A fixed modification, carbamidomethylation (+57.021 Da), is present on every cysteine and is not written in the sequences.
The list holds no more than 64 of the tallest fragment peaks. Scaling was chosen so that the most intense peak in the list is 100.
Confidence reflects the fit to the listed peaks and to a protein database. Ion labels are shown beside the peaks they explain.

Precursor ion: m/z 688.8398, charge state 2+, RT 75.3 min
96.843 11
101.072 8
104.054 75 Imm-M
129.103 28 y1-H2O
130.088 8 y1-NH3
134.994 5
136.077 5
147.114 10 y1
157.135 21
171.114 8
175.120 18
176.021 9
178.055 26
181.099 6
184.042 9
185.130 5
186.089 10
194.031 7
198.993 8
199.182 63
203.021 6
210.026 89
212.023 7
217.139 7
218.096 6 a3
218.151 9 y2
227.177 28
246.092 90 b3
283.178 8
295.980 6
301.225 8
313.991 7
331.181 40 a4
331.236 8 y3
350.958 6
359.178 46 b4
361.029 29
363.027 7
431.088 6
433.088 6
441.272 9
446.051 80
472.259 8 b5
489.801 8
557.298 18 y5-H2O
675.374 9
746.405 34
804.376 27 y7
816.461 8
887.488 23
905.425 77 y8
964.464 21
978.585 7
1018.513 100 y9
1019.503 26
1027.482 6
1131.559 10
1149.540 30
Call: GGMILTNDEDLAK (prob. 50%); or GGMILTNDEDIAK (prob. 50%)
The I/L forms fit the peaks equally well.
Precursor neutral mass: 1375.665 Da

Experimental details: The peptides result from digestion with trypsin. The mass spectrometer used for acquisition was Q Exactive.